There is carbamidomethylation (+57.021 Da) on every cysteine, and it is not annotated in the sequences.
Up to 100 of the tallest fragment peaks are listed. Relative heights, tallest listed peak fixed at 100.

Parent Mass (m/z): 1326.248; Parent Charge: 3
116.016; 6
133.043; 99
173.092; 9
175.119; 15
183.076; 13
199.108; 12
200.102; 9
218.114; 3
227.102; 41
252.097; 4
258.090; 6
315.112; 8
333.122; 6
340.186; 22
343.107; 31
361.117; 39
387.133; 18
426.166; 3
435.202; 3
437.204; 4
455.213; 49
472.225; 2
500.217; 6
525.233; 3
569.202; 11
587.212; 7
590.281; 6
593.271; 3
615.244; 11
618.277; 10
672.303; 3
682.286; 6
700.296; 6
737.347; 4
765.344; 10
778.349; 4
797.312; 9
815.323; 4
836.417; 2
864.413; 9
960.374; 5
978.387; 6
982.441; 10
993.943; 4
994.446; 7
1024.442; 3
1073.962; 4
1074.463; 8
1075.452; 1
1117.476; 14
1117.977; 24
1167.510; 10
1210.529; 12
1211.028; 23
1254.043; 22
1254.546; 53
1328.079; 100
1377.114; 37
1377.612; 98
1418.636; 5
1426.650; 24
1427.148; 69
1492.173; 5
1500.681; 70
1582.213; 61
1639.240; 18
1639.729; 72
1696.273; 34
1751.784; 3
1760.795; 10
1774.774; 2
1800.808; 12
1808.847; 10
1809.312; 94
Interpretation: EACPELDYFVVFSSVSCGRGNAGQSNYGFANSAMER (high, 90%)
Mods: only the fixed ones
Explained intensity: 56%
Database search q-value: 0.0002
Taxon: Homo sapiens
Precursor neutral mass: 3975.722 Da
Explained peaks:
- imm. C(cam), 133.043
- a2, 173.092
- y1, 175.119
- b2-H2O, 183.076
- a3, 333.122
- int PEL, 340.186
- b3-H2O, 343.107
- b3, 361.117
- int CPE, 387.133
- int DYF, 426.166
- y3, 435.202
- int PELD, 455.213
- int CPEL, 500.217
- int DYFV, 525.233
- b5-H2O, 569.202
- b5, 587.212
- y5, 593.271
- int PELDY, 618.277
- a6, 672.303
- b6-H2O, 682.286
- b6, 700.296
- int PELDYF, 765.344
- y7, 778.349
- b7-H2O, 797.312
- b7, 815.323
- b8-H2O, 960.374
- b8, 978.387
- y9, 982.441
- y19++, 993.943
- y19++ M+1, 994.446
- y20++, 1073.962
- y20++ M+1, 1074.463
- y21++, 1117.476
- y21++ M+1, 1117.977
- y23++, 1210.529
- y23++ M+1, 1211.028
- y24++, 1254.043
- y24++ M+1, 1254.546
- y26++, 1377.114
- y26++ M+1, 1377.612
- y27++, 1426.650
- y27++ M+1, 1427.148
- y32-NH3++, 1751.784

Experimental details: Organism of origin: Homo sapiens. The study asks how cells balance plasma membrane budding and late endosome fusion in extracellular vesicle release, following up a CRISPRa screen that identified MARCKSL1 as a regulator of CD63 surface display. These runs are gel bands from TurboID proximity biotinylation pull-downs used to find MARCKSL1 interaction partners in human cells. Digestion: trypsin. Spectra were acquired by HCD fragmentation.